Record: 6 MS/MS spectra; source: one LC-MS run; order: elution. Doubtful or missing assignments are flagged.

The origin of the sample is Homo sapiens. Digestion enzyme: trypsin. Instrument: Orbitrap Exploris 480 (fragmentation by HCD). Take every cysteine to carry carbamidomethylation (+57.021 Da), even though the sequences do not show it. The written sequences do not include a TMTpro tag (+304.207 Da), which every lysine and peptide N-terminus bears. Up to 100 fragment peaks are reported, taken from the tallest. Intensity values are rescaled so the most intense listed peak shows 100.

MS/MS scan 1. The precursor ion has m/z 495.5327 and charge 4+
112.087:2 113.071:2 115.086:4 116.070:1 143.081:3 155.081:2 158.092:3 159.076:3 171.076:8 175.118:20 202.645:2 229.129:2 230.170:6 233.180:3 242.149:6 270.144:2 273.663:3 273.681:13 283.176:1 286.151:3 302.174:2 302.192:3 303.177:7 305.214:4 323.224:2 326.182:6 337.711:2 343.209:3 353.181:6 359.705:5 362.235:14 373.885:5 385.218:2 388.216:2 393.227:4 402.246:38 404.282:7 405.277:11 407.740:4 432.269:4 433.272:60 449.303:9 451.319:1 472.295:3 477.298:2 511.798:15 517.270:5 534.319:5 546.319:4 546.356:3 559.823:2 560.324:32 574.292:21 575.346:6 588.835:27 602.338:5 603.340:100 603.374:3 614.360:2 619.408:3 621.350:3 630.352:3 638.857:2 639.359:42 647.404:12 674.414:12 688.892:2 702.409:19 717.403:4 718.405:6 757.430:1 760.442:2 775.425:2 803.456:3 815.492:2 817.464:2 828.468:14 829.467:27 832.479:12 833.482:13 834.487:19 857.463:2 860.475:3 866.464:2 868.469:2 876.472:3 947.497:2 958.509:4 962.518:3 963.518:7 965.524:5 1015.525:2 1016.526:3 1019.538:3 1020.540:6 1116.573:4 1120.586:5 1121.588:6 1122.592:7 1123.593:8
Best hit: GAP(ox)GVTGP(ox)KGDVGAR (0.75)
Identified fragments: 112.087 (Imm-R-NH3) | 143.081 (internal P(ox)G-CO) | 158.092 (y_1-NH3) | 159.076 (internal TG) | 171.076 (internal P(ox)G) | 175.118 (y_1) | 229.129 (y_2-NH3) | 270.144 (internal P(ox)GV) | 286.151 (y_3-NH3) | 303.177 (y_3) | 305.214 (intact tag) | 362.235 (b_1) | 373.885 (y_8 3+) | 385.218 (y_4-NH3) | 402.246 (y_4) | 405.277 (a_2) | 433.272 (b_2) | 517.270 (y_5) | 546.319 (b_3) | 546.356 (internal P(ox)K) | 560.324 (y_8 2+) | 574.292 (y_6) | 575.346 (a_4) | 588.835 (y_9 2+) | 603.340 (b_4) | 603.374 (internal GP(ox)K) | 630.352 (y_10-H2O 2+) | 639.359 (y_10 2+) | 674.414 (a_5) | 688.892 (y_11 2+) | 702.409 (b_5) | 717.403 (y_12 2+) | 718.405 (internal P(ox)KGD) | 803.456 (b_6) | 832.479 (a_7) | 860.475 (b_7)

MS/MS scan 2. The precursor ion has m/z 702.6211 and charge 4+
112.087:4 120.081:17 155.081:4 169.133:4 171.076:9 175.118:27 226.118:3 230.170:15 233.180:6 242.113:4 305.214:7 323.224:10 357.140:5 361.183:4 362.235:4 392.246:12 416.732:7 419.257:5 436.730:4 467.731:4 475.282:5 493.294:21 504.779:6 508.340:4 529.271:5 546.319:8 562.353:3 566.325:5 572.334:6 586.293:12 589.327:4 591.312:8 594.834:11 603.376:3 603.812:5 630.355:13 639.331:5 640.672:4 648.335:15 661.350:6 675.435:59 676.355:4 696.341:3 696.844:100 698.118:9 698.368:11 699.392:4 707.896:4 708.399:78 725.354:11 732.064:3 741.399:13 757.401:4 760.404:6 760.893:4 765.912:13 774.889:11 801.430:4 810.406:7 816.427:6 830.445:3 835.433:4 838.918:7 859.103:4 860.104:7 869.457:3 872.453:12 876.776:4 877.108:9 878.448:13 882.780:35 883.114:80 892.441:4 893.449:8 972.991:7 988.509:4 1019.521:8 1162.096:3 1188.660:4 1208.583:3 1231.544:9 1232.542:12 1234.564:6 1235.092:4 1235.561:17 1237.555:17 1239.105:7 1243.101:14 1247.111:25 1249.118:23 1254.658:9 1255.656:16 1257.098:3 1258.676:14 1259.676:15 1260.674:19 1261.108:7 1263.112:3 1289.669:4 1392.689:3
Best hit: GGP(ox)GSRGFP(ox)GADGVAGP(ox)KGPAGER (0.75)
Identified fragments: 112.087 (Imm-R-NH3) | 120.081 (Imm-F) | 155.081 (internal GP) | 171.076 (internal GP(ox)) | 175.118 (y_1) | 226.118 (internal GPA) | 242.113 (internal P(ox)GA) | 305.214 (intact tag) | 357.140 (internal P(ox)GAD) | 361.183 (y_3) | 362.235 (b_1) | 416.732 (b_6 2+) | 419.257 (b_2) | 436.730 (b_7-NH3 2+) | 529.271 (y_5) | 566.325 (y_8 2+) | 586.293 (y_6) | 589.327 (b_4) | 591.312 (y_16 3+) | 594.834 (y_9 2+) | 603.376 (internal GP(ox)K) | 603.812 (b_10 2+) | 630.355 (y_10 2+) | 639.331 (b_11 2+) | 676.355 (b_5) | 696.844 (b_12 2+) | 698.118 (precursor-H2O 4+) | 698.368 (precursor-NH3 4+) | 699.392 (y_12-H2O 2+) | 708.399 (y_12 2+) | 725.354 (b_13 2+) | 741.399 (b_18 3+) | 757.401 (y_13-NH3 2+) | 760.404 (b_19 3+) | 765.912 (y_13 2+) | 774.889 (b_14 2+) | 801.430 (y_14 2+) | 810.406 (b_15 2+) | 816.427 (b_21 3+) | 838.918 (b_16 2+) | 872.453 (b_7-NH3) | 878.448 (b_23 3+) | 988.509 (y_18 2+) | 1019.521 (b_8-NH3) | 1188.660 (y_9) | 1392.689 (b_12)

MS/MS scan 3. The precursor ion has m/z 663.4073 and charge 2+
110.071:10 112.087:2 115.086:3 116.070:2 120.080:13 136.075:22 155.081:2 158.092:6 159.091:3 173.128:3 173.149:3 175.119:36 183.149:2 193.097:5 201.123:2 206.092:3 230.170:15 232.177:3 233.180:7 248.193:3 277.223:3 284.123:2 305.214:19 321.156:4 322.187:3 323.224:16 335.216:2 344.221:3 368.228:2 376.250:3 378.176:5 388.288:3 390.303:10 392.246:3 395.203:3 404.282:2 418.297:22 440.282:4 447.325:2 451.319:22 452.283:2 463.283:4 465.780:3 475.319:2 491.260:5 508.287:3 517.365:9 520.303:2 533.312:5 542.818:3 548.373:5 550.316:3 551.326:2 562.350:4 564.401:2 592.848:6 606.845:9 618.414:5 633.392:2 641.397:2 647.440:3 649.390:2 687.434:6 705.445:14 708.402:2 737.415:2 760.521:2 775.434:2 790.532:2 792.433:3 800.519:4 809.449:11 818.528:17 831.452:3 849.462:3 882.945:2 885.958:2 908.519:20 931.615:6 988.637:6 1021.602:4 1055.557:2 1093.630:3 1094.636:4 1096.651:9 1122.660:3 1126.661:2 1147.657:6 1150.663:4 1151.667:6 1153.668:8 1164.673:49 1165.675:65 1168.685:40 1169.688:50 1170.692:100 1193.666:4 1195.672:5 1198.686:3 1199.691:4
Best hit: IVTSLLGYR (0.99)
Intensity explained: 29%
From protein: CD109 antigen (CD109, Q6YHK3)
Identified fragments: 112.087 (Imm-R-NH3) | 136.075 (Imm-Y) | 158.092 (y_1-NH3) | 175.119 (y_1) | 305.214 (intact tag) | 321.156 (y_2-NH3) | 378.176 (y_3-NH3) | 390.303 (a_1) | 395.203 (y_3) | 418.297 (b_1) | 491.260 (y_4-NH3) | 508.287 (y_4) | 517.365 (b_2) | 618.414 (b_3) | 687.434 (b_4-H2O) | 705.445 (b_4) | 708.402 (y_6) | 790.532 (a_5) | 800.519 (b_5-H2O) | 809.449 (y_7) | 818.528 (b_5) | 908.519 (y_8) | 931.615 (b_6) | 988.637 (b_7)

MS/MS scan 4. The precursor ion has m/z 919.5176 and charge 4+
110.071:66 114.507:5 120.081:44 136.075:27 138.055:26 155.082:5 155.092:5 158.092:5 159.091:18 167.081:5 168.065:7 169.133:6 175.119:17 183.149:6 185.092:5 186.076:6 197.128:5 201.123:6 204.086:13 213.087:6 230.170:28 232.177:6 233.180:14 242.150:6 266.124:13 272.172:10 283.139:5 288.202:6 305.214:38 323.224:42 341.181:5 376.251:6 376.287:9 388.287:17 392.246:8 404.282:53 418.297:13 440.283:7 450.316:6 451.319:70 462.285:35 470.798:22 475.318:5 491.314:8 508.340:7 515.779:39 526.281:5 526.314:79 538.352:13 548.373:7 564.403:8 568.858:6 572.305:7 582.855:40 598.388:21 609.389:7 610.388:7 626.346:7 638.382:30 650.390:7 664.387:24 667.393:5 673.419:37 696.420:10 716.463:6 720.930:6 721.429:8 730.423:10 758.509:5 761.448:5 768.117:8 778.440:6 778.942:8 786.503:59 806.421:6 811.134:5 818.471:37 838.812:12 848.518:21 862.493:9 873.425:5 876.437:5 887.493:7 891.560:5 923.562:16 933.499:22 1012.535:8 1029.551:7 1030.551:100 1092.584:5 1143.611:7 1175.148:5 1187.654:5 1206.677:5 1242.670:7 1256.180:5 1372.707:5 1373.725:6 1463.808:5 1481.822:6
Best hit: VPTAIHQLYLDSNKIETIPN(deam)GYFK (0.99)
Intensity explained: 60%
From protein: Prolargin (PRELP, P51888)
Identified fragments: 110.071 (Imm-H) | 120.081 (Imm-F) | 136.075 (Imm-Y) | 185.092 (internal PN(deam)-CO) | 213.087 (internal PN(deam)) | 242.150 (internal QL) | 266.124 (internal HQ) | 305.214 (intact tag) | 376.287 (a_1) | 404.282 (b_1) | 451.319 (y_1) | 462.285 (b_6 2+) | 515.779 (y_6 2+) | 526.314 (b_7 2+) | 582.855 (b_8 2+) | 598.388 (y_2) | 664.387 (b_9 2+) | 673.419 (b_4) | 720.930 (b_10 2+) | 721.429 (b_10 2+ isotope) | 730.423 (b_14 3+) | 758.509 (a_5) | 761.448 (y_3) | 768.117 (b_15 3+) | 778.440 (b_11 2+) | 778.942 (b_11 2+ isotope) | 786.503 (b_5) | 811.134 (b_16 3+) | 818.471 (y_4) | 923.562 (b_6) | 933.499 (y_5) | 1030.551 (y_6) | 1256.180 (y_16 2+) | 1373.725 (y_9)

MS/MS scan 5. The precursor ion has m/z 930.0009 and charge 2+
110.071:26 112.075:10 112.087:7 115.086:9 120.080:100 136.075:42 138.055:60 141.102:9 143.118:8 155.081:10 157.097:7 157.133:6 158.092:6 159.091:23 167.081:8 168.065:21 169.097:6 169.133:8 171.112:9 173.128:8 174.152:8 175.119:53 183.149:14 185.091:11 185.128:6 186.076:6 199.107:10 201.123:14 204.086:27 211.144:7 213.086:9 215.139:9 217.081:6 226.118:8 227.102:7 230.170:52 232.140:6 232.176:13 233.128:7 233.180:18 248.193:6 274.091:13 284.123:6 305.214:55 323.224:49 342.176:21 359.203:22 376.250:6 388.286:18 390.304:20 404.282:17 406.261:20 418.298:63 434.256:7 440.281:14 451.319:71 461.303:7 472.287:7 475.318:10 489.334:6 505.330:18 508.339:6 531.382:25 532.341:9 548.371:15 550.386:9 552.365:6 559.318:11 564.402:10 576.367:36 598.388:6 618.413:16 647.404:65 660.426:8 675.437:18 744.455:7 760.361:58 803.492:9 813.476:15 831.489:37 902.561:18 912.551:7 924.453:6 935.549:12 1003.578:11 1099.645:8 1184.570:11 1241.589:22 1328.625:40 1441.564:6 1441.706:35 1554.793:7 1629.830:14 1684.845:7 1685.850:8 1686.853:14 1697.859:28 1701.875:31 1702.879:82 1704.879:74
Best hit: LLSGPYFW(diox)SLPSR (0.90)
Intensity explained: 35%
From protein: Basement membrane-specific heparan sulfate proteoglycan core protein (HSPG2, P98160)
Identified fragments: 112.087 (Imm-R-NH3) | 120.080 (Imm-F) | 136.075 (Imm-Y) | 158.092 (y_1-NH3) | 159.091 (Imm-W) | 175.119 (y_1) | 305.214 (intact tag) | 342.176 (y_3-NH3) | 359.203 (y_3) | 390.304 (a_1) | 418.298 (b_1) | 472.287 (y_4) | 531.382 (b_2) | 559.318 (y_5) | 618.413 (b_3) | 675.437 (b_4) | 760.361 (y_6-NH3) | 924.453 (y_7) | 935.549 (b_6) | 1184.570 (y_9) | 1241.589 (y_10) | 1328.625 (y_11) | 1441.706 (y_12)

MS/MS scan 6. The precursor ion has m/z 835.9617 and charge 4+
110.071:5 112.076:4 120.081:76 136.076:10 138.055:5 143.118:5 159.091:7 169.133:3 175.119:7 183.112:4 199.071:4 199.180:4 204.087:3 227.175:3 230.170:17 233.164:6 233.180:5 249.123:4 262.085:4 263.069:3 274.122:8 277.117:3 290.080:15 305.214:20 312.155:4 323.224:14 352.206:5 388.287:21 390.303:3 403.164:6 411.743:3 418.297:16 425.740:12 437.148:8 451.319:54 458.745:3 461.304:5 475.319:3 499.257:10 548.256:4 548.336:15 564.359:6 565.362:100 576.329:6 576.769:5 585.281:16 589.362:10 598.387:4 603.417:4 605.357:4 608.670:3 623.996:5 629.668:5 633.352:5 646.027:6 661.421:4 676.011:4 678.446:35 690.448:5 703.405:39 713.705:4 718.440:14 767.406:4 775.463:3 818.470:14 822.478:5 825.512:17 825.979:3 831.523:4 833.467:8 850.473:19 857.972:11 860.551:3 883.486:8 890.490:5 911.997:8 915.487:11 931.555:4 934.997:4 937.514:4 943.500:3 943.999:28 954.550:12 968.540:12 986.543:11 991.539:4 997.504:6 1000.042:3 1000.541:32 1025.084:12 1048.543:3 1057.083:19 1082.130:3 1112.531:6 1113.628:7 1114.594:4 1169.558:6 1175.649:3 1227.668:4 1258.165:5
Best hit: IGNNFM(ox)DGLKDGIILCEFINK picked at isotope +1 (0.99)
Intensity explained: 65%
From protein: Calponin-1 (CNN1, P51911)
Identified fragments: 120.081 (Imm-F) | 199.180 (internal II-CO) | 227.175 (internal II) | 249.123 (internal EF-CO) | 262.085 (internal CE-CO) | 263.069 (internal M(ox)D) | 274.122 (internal LC) | 277.117 (internal EF) | 290.080 (internal CE) | 305.214 (intact tag) | 390.303 (a_1) | 403.164 (internal LCE) | 418.297 (b_1) | 437.148 (internal CEF) | 451.319 (y_1) | 475.319 (b_2) | 548.336 (y_2-NH3) | 565.362 (y_2) | 589.362 (b_3) | 603.417 (internal GLK) | 605.357 (internal KDG) | 661.421 (y_3-NH3) | 678.446 (y_3) | 703.405 (b_4) | 718.440 (internal DGLK) | 822.478 (a_5) | 825.512 (y_4) | 850.473 (b_5) | 857.972 (b_10 2+) | 915.487 (b_11 2+) | 934.997 (b_12-H2O 2+) | 943.999 (b_12 2+) | 954.550 (y_5) | 991.539 (b_13-H2O 2+) | 997.504 (b_6) | 1000.541 (b_13 2+) | 1048.543 (b_7-CH4SO) | 1057.083 (b_14 2+) | 1112.531 (b_7) | 1113.628 (b_15 2+) | 1114.594 (y_6) | 1169.558 (b_8) | 1227.668 (y_7) | 1258.165 (b_17 2+)